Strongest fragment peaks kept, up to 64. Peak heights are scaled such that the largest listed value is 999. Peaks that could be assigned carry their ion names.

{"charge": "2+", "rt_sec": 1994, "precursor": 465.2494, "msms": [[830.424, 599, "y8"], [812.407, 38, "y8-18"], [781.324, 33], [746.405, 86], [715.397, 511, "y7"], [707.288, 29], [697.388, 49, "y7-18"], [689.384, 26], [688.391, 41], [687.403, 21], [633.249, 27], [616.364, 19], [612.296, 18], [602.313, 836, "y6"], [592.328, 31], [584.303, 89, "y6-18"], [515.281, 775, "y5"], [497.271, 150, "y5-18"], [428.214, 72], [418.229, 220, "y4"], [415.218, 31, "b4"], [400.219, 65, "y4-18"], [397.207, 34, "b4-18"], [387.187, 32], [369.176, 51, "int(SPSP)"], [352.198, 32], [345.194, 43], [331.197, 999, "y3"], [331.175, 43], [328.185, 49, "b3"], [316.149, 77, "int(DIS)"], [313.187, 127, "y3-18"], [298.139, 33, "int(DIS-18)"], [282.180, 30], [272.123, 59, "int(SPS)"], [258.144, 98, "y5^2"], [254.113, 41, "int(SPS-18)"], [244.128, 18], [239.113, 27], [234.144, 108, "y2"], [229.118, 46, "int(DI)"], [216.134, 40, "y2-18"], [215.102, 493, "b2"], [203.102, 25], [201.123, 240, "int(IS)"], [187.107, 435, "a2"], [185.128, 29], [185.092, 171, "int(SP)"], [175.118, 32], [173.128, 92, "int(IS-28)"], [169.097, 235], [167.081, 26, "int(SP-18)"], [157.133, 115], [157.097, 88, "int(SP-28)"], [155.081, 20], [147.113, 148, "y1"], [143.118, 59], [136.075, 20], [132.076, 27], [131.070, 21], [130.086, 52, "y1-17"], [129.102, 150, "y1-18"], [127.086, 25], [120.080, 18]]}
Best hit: VDISPSPSK - near certain, 99%
PTMs: none | Theoretical neutral mass: 928.4866 Da | Error: -2.5 ppm | Explained intensity: 85% | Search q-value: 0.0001 | Measured neutral mass: 928.484 Da

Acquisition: Sample: Marchantia polymorpha. The proteins underwent trypsin digestion. Precursors were fragmented using HCD; instrument: Orbitrap Exploris 480.